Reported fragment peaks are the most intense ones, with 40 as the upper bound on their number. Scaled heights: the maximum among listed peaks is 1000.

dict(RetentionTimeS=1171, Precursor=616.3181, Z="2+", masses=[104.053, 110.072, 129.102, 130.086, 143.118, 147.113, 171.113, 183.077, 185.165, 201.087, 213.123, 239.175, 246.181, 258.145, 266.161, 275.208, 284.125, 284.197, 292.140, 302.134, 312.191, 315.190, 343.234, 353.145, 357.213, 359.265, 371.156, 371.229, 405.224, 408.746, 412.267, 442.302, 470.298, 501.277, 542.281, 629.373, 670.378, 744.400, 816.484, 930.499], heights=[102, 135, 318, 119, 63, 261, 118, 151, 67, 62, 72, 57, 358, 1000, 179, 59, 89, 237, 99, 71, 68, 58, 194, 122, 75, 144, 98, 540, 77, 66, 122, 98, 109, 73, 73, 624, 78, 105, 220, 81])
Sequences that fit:
  [Acetyl]-SATSVDPQRTK (0.99)
PTMs: acetylation on the N-terminus | Calculated monoisotopic mass: 1230.6204 Da | Precursor mass error: +1.0 ppm | Share of listed intensity explained: 31% | Backbone bonds with an ion: 5 of 10 | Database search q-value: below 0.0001 | From protein: YTH domain-containing family protein 1 (Ythdf1, P59326) | Residues: 2-12 | Neutral mass: 1230.622 Da
Fragment matches: 629.373 y5 | 129.102 y1-18 | 147.113 y1 | 183.077 b2-18 | 130.086 y1-17 | 744.400 y6 | 371.156 b4-18 | 284.125 b3-18 | 930.499 y8 | 302.134 b3 | 201.087 b2 | 315.190 y5^2+

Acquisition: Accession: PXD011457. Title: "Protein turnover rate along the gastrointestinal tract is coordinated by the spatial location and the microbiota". The sample comes from Mus musculus. Conditions of this sample: fraction: SAX fraction pH 11. Proteins were proteolysed with trypsin. Fragmentation by HCD.